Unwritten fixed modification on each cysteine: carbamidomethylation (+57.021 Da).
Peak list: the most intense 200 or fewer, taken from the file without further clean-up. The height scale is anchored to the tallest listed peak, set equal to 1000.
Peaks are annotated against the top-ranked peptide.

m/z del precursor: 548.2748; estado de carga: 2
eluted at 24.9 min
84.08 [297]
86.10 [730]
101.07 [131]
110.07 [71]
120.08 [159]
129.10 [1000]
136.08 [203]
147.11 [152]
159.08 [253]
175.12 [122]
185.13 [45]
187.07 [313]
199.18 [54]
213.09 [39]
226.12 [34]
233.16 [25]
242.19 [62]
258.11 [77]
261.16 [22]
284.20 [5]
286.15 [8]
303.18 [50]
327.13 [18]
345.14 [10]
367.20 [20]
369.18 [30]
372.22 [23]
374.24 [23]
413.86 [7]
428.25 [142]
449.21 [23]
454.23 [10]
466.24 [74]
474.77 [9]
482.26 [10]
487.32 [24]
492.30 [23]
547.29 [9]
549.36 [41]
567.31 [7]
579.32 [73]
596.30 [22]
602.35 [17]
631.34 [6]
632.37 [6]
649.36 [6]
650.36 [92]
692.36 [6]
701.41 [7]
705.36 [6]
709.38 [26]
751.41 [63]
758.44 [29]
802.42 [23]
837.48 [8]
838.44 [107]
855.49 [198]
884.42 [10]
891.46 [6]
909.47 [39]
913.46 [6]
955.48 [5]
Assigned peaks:
86.10	L/I immonium
136.08	Y immonium
159.08	a2
175.12	y1
185.13	internal-AI
187.07	b2
258.11	b3
286.15	y3-NH3
303.18	y3
327.13	b4-H2O
345.14	b4
367.20	y7-H2O 2+
449.21	y4-NH3
466.24	y4
579.32	y5
650.36	y6
751.41	y7
838.44	y8
891.46	y9-H2O
909.47	y9
Candidate: DAASTAIYGAR (firm)
Molecular formula: C46H74N14O17; Calculated monoisotopic mass: 1094.5356 Da; Precursor mass error: -0.5 ppm; Explained intensity: 45%; Bonds covered: 8 of 10; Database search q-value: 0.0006; Observed mass: 1094.535 Da; Order not shown by the fragments: D1-A2, G9-A10

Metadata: Digestion enzyme: trypsin. Recorded on Q Exactive HF.